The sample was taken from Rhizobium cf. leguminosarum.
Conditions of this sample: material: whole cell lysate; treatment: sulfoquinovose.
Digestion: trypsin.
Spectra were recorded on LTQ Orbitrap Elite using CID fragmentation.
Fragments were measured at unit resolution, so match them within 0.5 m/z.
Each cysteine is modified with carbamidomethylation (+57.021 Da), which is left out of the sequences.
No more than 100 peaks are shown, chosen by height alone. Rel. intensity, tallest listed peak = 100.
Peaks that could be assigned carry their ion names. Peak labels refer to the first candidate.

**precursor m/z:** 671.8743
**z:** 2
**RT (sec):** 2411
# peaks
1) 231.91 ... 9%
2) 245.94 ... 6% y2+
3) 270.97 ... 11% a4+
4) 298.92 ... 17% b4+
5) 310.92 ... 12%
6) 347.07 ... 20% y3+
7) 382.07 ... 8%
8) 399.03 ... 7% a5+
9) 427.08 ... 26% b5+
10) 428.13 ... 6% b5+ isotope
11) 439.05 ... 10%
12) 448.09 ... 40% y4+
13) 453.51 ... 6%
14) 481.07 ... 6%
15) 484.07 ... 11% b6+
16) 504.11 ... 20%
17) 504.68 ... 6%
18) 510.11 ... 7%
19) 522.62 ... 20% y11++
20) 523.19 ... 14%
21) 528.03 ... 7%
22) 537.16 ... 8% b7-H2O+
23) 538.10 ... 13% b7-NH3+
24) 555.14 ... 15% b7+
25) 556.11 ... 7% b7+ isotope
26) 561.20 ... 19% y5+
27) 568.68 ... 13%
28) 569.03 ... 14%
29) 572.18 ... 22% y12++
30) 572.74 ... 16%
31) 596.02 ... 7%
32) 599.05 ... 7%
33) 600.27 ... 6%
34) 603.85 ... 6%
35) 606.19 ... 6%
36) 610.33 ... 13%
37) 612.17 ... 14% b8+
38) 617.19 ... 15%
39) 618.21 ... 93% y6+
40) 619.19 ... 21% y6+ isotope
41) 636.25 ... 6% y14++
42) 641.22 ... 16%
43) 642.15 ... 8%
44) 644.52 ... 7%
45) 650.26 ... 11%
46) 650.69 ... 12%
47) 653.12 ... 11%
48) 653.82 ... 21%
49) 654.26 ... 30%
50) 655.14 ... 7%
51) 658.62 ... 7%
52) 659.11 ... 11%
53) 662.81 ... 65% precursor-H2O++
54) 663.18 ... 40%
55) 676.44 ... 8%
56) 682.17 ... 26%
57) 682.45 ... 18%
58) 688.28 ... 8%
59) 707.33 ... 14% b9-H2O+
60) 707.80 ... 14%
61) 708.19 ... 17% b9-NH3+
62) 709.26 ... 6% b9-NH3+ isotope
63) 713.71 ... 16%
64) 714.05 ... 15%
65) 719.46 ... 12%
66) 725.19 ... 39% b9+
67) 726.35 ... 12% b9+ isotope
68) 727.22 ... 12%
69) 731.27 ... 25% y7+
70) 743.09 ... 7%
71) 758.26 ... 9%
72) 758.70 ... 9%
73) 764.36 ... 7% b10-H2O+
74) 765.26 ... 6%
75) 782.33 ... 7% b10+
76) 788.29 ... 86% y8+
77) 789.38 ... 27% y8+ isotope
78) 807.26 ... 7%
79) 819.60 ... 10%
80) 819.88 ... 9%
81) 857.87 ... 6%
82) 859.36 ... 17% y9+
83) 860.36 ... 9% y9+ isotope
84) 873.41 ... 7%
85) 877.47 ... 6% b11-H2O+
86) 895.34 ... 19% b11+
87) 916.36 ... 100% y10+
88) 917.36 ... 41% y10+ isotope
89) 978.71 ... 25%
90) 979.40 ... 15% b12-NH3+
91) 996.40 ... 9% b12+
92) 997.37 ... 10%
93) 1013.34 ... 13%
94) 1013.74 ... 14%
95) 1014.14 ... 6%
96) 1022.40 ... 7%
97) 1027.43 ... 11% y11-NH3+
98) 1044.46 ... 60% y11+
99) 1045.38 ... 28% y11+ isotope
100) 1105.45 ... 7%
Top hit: AGAVQGAGLGLTTAR
Match confidence: high, 99%
Modifications: none
Elemental formula: C56H99N19O19
Theoretical neutral mass: 1341.7365 Da
Mass error: -1.8 ppm
Backbone bonds with an ion: 12 of 14
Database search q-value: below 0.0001